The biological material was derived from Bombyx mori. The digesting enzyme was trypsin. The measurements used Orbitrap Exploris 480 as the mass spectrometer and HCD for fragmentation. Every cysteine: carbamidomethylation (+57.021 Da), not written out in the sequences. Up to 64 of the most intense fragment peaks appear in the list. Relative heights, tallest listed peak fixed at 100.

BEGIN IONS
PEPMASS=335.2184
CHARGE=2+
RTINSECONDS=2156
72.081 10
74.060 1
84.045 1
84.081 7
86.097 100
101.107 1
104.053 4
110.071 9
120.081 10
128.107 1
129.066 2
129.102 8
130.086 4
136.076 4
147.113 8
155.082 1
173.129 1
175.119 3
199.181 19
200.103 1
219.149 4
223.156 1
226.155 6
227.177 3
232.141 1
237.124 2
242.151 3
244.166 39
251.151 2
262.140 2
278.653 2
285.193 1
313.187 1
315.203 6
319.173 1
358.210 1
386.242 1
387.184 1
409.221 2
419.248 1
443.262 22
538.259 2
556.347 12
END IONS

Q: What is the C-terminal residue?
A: Lysine [K].

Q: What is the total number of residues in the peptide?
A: Residues: 7.

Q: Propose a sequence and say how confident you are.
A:
1. ILGAAPK [98%]

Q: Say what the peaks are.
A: K-NH3 immonium = 84.08, L/I immonium = 86.10, K immonium = 101.11, GA internal = 129.07, y1-H2O = 129.10, y1-NH3 = 130.09, y1 = 147.11, a2 = 199.18, GAA internal = 200.10, y2-H2O = 226.16, b2 = 227.18, LGA internal = 242.15, y2 = 244.17, LGAA internal = 313.19, y3 = 315.20, y4 = 386.24, y5 = 443.26, y6 = 556.35

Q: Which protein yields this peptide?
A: ATP synthase subunit alpha (692926, Q2F5T3), residues 57 to 63.

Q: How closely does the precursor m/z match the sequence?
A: The expected m/z is 335.2183, making the error +0.2 ppm.